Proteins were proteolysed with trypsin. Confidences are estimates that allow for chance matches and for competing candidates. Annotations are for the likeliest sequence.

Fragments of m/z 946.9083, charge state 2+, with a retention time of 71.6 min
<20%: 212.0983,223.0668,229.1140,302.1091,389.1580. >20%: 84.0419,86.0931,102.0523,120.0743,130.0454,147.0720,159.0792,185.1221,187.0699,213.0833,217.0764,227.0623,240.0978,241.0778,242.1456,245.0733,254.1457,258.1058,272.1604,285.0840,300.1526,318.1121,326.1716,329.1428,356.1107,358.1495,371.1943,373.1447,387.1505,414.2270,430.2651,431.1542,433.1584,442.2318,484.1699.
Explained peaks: imm E-H2O (84.0419) | imm L/I (86.0931) | imm E (102.0523) | y1-NH3 (130.0454) | y1 (147.0720) | a2 (159.0792) | b2 (187.0699) | y2-H2O (258.1058) | a3 (272.1604) | b3 (300.1526) | b4 (371.1943) | y3-H2O (373.1447) | internal QEE (387.1505) | internal AMW (389.1580) | a5 (414.2270) | internal WDE (431.1542) | b5 (442.2318)
Potential peptides:
#1 DAIAAMWDELQEEDEQ (probable, 90%)
Calculated monoisotopic mass: 1891.7782 Da
Share of listed intensity explained: 54%
Bond coverage: 5 of 15
Measured neutral mass: 1891.802 Da